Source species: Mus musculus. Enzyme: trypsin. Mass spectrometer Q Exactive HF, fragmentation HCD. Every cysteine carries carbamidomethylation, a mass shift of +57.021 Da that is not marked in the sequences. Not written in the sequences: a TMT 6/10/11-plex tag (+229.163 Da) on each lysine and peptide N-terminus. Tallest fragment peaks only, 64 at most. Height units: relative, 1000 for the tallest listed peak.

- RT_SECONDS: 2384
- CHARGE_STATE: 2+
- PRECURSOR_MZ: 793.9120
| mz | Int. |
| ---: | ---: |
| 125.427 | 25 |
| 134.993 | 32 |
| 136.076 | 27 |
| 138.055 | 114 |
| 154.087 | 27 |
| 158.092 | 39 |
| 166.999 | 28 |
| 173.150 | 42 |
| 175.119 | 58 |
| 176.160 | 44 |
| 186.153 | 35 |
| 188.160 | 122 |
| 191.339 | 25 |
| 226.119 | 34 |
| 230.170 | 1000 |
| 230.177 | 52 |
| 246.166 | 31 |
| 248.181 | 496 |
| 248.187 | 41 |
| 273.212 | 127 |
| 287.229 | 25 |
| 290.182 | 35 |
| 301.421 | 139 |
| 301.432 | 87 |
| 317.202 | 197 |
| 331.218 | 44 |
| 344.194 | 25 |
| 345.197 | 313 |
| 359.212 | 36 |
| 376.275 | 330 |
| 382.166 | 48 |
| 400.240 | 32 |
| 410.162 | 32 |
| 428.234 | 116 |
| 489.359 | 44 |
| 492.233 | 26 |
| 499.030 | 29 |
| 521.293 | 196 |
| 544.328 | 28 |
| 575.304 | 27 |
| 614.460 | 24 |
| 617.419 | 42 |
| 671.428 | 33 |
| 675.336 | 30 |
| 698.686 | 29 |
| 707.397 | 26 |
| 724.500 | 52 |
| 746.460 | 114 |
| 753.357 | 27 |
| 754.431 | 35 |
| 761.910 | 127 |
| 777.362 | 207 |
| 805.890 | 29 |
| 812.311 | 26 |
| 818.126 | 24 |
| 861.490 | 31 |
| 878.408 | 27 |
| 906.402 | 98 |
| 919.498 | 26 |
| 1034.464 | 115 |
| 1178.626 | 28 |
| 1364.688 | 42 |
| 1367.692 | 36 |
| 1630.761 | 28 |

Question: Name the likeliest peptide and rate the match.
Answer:
  DM(ox)FSDEQLK, 0.99

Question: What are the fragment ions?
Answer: 376.275 [y1]; 489.359 [y2]; 617.419 [y3]; 746.460 [y4]; 861.490 [y5]; 345.197 [b1]; 492.233 [b2]; 1178.626 [y8-CH4SO]; 428.234 [b2-CH4SO]; 575.304 [b3-CH4SO]; 777.362 [b5-CH4SO]; 906.402 [b6-CH4SO]; 1034.464 [b7-CH4SO]; 317.202 [a1]; 761.910 [precursor-CH4SO++]; 230.170 [whole tag]

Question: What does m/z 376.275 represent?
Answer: Identity of m/z 376.275: y1 - the last residue (K), charge 1+.